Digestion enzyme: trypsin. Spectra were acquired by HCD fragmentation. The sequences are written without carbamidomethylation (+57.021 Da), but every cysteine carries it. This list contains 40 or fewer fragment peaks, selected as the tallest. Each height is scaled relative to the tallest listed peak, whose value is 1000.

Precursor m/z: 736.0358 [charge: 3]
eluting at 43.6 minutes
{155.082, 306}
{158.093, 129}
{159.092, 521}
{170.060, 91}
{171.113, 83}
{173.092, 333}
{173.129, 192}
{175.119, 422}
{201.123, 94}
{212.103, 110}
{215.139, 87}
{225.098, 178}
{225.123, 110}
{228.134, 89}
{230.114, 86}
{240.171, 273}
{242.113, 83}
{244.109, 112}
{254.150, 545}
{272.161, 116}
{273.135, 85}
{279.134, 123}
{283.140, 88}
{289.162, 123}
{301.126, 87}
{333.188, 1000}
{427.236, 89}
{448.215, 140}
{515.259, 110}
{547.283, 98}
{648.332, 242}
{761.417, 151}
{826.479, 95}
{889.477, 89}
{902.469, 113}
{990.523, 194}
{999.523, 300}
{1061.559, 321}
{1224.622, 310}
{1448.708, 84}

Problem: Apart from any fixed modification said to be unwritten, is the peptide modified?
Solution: Nope.

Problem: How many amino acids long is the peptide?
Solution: 21 residues in total.

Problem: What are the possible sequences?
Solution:
#1 ATVAGWTASHYATQLTVDGTR (very high)

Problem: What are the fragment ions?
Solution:
b2-H2O 155.082
y1-NH3 158.093
Imm-W 159.092
internal-VA 171.113
b2 173.092
internal-TV-CO 173.129
y1 175.119
internal-TV 201.123
internal-TQ-H2O 212.103
internal-LT 215.139
internal-SH 225.098
internal-VAG 228.134
internal-TQ 230.114
internal-GW 244.109
b3-H2O 254.150
b3 272.161
y3 333.188
y4 448.215
y5 547.283
y6 648.332
y7 761.417
y8 889.477
y9 990.523
y10 1061.559
y11 1224.622
y13 1448.708

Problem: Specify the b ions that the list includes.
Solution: b2 and b3.

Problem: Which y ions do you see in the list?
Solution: y1, y3, y4, y5, y6, y7, y8, y9, y10, y11 and y13.